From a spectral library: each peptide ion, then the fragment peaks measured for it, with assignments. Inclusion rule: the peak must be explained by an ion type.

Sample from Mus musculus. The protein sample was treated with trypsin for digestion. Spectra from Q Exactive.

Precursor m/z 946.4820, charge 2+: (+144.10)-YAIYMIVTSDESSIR
```text
    136.076;67.5% "immonium Y"
    145.108;49.8% "tag ion"
    158.092;11.9% "y1-NH3"
    175.119;100.0% "y1"
    280.179;7.8% "a1"
    288.204;9.4% "y2"
    304.112;7.3% "int(TSD)"
    308.172;30.0% "b1"
    348.194;7.7% "int(AIY)"
    351.218;6.9% "a2"
    379.210;69.9% "b2"
    408.197;13.8% "int(IYM)"
    462.268;16.9% "y4"
    464.299;32.8% "a3"
    492.293;55.9% "b3"
    591.310;41.6% "y5"
    627.363;12.5% "a4"
    655.356;40.6% "b4"
    748.373;9.3% "y13-H2O++"
    786.395;13.5% "b5"
    894.416;12.5% "y8"
    993.487;23.8% "y9"
    1106.569;17.5% "y10"
    1237.610;28.8% "y11"
    1400.675;27.0% "y12"
```
Estimated probability: 99%

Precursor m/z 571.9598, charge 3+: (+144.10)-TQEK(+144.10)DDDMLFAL
```text
    102.055;2.6% "immonium E"
    104.053;2.7% "immonium M"
    120.081;51.7% "immonium F"
    132.102;14.5% "y1"
    145.108;29.6% "tag ion"
    203.139;9.4% "y2"
    246.157;3.3% "b1"
    445.745;5.3% "b5++"
    503.258;12.1% "b3"
    551.768;6.9% "b7-H2O++"
    560.772;100.0% "b7++"
    626.293;41.6% "b8++"
    682.832;11.9% "b9++"
    1120.537;10.8% "b7"
    1251.577;4.7% "b8"
```
Estimated probability: 99%